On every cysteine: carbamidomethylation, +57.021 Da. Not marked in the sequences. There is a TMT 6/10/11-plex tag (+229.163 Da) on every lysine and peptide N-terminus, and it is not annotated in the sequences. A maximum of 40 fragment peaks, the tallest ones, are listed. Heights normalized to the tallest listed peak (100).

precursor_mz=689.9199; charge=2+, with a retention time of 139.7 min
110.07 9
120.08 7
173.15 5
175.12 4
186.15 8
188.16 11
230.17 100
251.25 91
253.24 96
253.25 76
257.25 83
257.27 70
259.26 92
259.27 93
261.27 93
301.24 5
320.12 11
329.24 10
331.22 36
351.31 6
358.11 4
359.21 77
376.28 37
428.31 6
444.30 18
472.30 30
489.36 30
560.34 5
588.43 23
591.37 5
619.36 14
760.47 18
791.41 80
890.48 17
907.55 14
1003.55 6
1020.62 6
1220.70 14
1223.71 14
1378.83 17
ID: EIFGN[Deamidated]VLK
Confidence: 98%
Modified residues: deamidation on N5
Precursor mass error: -1.5 ppm
Share of listed intensity explained: 40%
Backbone bonds with an ion: 6 of 7
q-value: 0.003
Order not shown by the fragments: G4-N5
Fragment annotation:
- Imm-F, 120.08
- tag ion, 230.17
- int. FGN[Deamidated], 320.12
- a1, 331.22
- b1, 359.21
- y1, 376.28
- a2, 444.30
- b2, 472.30
- y2, 489.36
- y3, 588.43
- a3, 591.37
- b3, 619.36
- y5, 760.47
- b5, 791.41
- b6, 890.48
- y6, 907.55
- p, 1378.83

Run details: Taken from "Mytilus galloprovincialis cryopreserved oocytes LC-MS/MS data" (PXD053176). Origin (species): Mytilus galloprovincialis. The sample: material: oocytes; multiplexed conditions: seawater control, DMSO 1.5 M, ethylene glycol 1.5 M, each cryoprotectant with flash freezing or monitored slow freezing; fraction: 5. Digestion enzyme: trypsin. Instrument = LTQ Orbitrap Elite.